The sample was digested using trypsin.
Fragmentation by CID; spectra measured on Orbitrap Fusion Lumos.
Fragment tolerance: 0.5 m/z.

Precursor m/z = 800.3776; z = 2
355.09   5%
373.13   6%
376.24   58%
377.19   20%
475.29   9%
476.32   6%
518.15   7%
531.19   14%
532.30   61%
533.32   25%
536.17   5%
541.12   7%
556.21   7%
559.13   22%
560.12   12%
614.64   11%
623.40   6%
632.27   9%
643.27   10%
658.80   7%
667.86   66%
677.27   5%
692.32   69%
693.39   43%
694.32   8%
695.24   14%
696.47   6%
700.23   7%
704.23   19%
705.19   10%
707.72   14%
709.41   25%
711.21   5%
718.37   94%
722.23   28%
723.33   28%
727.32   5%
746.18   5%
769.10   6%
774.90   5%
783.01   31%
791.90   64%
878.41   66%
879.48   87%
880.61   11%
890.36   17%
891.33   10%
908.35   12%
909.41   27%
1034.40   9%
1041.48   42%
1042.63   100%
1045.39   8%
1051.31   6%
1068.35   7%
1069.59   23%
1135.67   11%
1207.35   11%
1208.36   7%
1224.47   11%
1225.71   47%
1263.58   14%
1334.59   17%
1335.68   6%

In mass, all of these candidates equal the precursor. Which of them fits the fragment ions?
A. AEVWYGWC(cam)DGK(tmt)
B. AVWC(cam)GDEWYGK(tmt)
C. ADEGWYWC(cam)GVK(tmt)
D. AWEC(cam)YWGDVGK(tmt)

Answer: C

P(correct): 0.99
Interpreted peaks: b4-H2O (355.09), b4 (373.13), y1 (376.24), y1 iso1 (377.19), y2 (475.29), a5 (531.19), y3 (532.30), y3 iso1 (533.32), b5-H2O (541.12), b5 (559.13), y8²⁺ (643.27), y4 (692.32), b6-H2O (704.23), b6-H2O iso1 (705.19), b6 (722.23), y5 (878.41), b7-H2O (890.36), b7-H2O iso1 (891.33), b7 (908.35), y6 (1041.48), b8-NH3 (1051.31), b8 (1068.35), b10 (1224.47)